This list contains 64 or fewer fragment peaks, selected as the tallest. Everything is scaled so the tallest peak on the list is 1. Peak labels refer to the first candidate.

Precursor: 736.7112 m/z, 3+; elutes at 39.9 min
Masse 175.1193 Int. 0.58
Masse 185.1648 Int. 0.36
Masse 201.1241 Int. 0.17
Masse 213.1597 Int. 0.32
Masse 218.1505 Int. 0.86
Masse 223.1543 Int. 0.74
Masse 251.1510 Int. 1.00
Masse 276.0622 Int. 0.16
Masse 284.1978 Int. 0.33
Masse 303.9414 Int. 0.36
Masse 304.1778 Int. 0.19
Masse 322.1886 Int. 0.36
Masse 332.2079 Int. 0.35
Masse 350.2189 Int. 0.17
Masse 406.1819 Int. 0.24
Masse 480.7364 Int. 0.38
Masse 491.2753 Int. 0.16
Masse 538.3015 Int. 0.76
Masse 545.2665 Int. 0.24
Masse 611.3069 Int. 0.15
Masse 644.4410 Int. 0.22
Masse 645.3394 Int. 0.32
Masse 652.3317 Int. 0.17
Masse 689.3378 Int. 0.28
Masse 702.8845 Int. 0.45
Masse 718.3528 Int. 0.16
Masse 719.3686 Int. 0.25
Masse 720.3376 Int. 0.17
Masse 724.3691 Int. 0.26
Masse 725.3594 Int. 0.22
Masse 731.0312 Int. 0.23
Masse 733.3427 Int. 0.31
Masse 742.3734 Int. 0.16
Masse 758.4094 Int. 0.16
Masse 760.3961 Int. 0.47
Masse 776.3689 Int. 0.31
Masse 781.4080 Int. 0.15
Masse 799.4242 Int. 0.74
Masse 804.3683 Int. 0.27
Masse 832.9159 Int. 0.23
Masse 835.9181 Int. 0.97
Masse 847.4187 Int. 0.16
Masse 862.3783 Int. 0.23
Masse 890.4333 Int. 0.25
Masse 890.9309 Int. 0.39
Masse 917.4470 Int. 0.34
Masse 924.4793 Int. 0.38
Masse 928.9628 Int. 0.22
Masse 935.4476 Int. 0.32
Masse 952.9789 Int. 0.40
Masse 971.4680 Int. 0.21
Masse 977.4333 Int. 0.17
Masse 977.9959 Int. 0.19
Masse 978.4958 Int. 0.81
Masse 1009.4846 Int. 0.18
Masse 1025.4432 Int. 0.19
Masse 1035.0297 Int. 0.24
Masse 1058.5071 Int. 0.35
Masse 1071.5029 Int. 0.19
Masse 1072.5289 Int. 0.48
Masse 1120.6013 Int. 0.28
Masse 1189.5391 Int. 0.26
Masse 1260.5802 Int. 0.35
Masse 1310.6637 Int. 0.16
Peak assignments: 175.1193: y1, 304.1778: b2, 480.7364: b8²⁺, 538.3015: y4, 689.3378: b6, 702.8845: y12²⁺, 724.3691: y6, 731.0312: precursor-NH3³⁺, 760.3961: y13²⁺, 776.3689: a7, 804.3683: b7, 835.9181: b15²⁺, 917.4470: b16²⁺, 924.4793: y8, 952.9789: y17²⁺, 1071.5029: b9-NH3, 1120.6013: y10
Peptide: FRGQAEDRQPVTVADYISR
How sure: 99%
Modified residues: none
Formula: C95H150N30O31
Precursor mass error: +1.6 ppm
Explained intensity: 32%
Source protein: RNA-binding protein FXR1 (Fxr1, Q61584)
Taxon: Mus musculus
Neutral mass: 2207.112 Da
Order not shown by the fragments: F1-R2, G3-E6, P10-V11, T12-V13, A14-D15, I17-S18

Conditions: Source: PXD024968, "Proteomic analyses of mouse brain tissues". The biological material was derived from Mus musculus. Digestion enzyme: trypsin. MS/MS on Q Exactive HF, fragmentation by HCD.